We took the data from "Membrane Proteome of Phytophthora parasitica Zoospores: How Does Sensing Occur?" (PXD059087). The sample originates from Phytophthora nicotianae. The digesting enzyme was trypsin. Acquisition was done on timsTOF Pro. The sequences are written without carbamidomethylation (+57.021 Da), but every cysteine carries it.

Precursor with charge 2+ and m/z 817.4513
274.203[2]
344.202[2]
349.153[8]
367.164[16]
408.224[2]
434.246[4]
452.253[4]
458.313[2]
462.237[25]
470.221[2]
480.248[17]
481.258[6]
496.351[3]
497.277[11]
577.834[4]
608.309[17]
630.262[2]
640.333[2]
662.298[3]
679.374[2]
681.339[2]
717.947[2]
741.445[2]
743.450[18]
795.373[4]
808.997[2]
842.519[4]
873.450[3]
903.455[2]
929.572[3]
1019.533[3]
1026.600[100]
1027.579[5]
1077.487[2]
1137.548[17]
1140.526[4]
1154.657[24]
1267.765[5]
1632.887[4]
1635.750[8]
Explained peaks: y10 at 1026.600, b5-H2O at 462.237, y11 at 1154.657, y7 at 743.450, b5 at 480.248, b6 at 608.309, b4 at 367.164, internal-PGTLQ at 497.277, b4-H2O at 349.153, y11++ at 577.834, y8 at 842.519, a5 at 452.253, b9-H2O at 873.450, y4 at 458.313
Top hit: [Gln->pyro-Glu]-QPGTLQPSVGEVAIVR (confidence 90%)
Chemical formula: C72H120N20O23
Error: +2.8 ppm
Explained intensity: 73%
Bond coverage: 6 of 15
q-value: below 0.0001
Observed mass: 1632.888 Da
Stretches of unproven order: Q1-T4, P7-S8, G10-V12, A13-R16